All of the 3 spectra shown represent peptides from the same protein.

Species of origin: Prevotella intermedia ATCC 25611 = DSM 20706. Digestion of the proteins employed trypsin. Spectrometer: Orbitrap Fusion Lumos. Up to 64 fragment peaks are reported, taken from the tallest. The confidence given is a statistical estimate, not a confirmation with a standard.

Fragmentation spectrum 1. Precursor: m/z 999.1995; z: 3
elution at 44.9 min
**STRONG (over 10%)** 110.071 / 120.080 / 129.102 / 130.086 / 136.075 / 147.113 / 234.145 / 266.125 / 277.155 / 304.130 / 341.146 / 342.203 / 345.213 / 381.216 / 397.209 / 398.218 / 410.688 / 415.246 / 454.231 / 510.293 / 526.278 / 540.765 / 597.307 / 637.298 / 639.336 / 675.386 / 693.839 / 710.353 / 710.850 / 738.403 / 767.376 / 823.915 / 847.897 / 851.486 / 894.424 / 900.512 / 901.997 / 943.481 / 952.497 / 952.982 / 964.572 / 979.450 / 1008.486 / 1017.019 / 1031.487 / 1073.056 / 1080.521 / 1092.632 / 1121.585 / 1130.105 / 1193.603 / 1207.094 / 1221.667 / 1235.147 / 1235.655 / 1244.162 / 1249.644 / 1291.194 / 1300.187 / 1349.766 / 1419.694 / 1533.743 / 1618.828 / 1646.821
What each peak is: 147.11 = y1 | 234.15 = y2 | 397.21 = y3 | 510.29 = y4 | 639.34 = y5 | 738.40 = y6 | 851.49 = y7 | 964.57 = y8 | 1092.63 = y9 | 1221.67 = y10 | 1349.77 = y11 | 675.39 = y11(2+) | 902.00 = y15(2+) | 1235.66 = y21(2+) | 398.22 = b3 | 526.28 = b4 | 1080.52 = b9 | 540.77 = b9(2+) | 1193.60 = b10 | 597.31 = b10(2+) | 1419.69 = b12 | 710.35 = b12(2+) | 1533.74 = b13 | 767.38 = b13(2+) | 1646.82 = b14 | 823.92 = b14(2+) | 1073.06 = b18(2+) | 1300.19 = b22(2+) | 129.10 = y1-H2O | 130.09 = y1-NH3 | 943.48 = b16-H2O(2+) | 1235.15 = b21-NH3(2+) | 1291.19 = b22-H2O(2+) | 1618.83 = a14 | 266.13 = int. HQ | 277.16 = int. LY | 341.15 = int. QPD | 342.20 = int. IVE | 454.23 = int. IPEN | 110.07 = Imm-H | 120.08 = Imm-F | 136.08 = Imm-Y | 710.85 = b12(2+)+i
Sequence: FLHQPDRADIPENIKEQLIVELYSK
Match confidence: 99%
Alternative assignments: none in contention

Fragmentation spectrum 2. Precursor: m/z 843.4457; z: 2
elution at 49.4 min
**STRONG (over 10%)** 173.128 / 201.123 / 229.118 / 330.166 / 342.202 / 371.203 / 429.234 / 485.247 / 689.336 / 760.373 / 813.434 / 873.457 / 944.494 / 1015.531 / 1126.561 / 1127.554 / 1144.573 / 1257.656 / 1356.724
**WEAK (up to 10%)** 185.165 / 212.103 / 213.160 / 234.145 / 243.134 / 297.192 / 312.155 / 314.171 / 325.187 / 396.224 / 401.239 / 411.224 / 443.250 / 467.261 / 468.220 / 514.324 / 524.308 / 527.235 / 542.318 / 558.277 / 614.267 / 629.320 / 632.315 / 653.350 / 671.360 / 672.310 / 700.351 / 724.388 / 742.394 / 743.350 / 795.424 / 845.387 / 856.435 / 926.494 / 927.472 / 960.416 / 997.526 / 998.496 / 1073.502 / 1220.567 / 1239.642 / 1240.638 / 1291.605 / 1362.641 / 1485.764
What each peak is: 234.15 = y2 | 371.20 = y3 | 485.25 = y4 | 632.32 = y5 | 689.34 = y6 | 760.37 = y7 | 873.46 = y8 | 944.49 = y9 | 1015.53 = y10 | 1144.57 = y11 | 1257.66 = y12 | 1356.72 = y13 | 1485.76 = y14 | 201.12 = b2 | 330.17 = b3 | 429.23 = b4 | 542.32 = b5 | 671.36 = b6 | 742.39 = b7 | 813.43 = b8 | 468.22 = y4-NH3 | 672.31 = y6-NH3 | 743.35 = y7-NH3 | 856.44 = y8-NH3 | 927.47 = y9-NH3 | 997.53 = y10-H2O | 998.50 = y10-NH3 | 1126.56 = y11-H2O | 1127.55 = y11-NH3 | 1239.64 = y12-H2O | 1240.64 = y12-NH3 | 312.16 = b3-H2O | 411.22 = b4-H2O | 524.31 = b5-H2O | 653.35 = b6-H2O | 724.39 = b7-H2O | 795.42 = b8-H2O | 173.13 = a2 | 401.24 = a4 | 514.32 = a5 | 185.17 = int. VI-CO | 213.16 = int. VI | 229.12 = int. EV | 243.13 = int. LE | 314.17 = int. IEA | 342.20 = int. LEV
Sequence: SLEVIEAALAGFNHSK
Match confidence: 99%
Alternative assignments: none in contention

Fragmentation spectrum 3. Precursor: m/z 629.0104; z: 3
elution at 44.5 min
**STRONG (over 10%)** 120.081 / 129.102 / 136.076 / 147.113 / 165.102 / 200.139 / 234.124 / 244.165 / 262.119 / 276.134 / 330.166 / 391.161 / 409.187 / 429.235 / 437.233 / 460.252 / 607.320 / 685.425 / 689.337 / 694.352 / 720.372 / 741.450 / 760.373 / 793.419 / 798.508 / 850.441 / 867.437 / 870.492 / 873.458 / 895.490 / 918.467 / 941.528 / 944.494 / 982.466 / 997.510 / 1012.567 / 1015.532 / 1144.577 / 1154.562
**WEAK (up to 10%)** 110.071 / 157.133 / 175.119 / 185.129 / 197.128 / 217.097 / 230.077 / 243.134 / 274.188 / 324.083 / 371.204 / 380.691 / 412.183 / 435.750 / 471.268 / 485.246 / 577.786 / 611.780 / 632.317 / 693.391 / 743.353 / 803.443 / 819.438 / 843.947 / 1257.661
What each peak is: 147.11 = y1 | 371.20 = y3 | 485.25 = y4 | 632.32 = y5 | 689.34 = y6 | 760.37 = y7 | 380.69 = y7(2+) | 873.46 = y8 | 437.23 = y8(2+) | 944.49 = y9 | 1015.53 = y10 | 1144.58 = y11 | 1257.66 = y12 | 200.14 = b2 | 741.45 = b7 | 870.49 = b8 | 435.75 = b8(2+) | 941.53 = b9 | 471.27 = b9(2+) | 1012.57 = b10 | 129.10 = y1-H2O | 234.12 = y4-H2O(2+) | 743.35 = y7-NH3 | 157.13 = int. AL-CO | 185.13 = int. AL | 243.13 = int. LE | 262.12 = int. FN | 330.17 = int. SLE | 429.24 = int. SLEV | 110.07 = Imm-H | 120.08 = Imm-F
Sequence: AKSLEVIEAALAGFNHSK
Match confidence: 99%
Alternative assignments: none in contention
Probably mixed in: FQDFLM[Oxidation]GEVR (2+), giving 175.12 = y1 | 274.19 = y2 | 276.13 = b2 | 391.16 = b3 | 460.25 = y4 | 720.37 = y6 | 867.44 = y7 | 982.47 = y8

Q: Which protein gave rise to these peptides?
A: Small ribosomal subunit protein uS4 (rpsD, A0A0H5BM77).

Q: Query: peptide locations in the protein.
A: AKSLEVIEAALAGFNHSK (145-162), SLEVIEAALAGFNHSK (147-162), FLHQPDRADIPENIKEQLIVELYSK (177-201).

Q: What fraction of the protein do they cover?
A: Covered: 43 of 202 residues = 21%.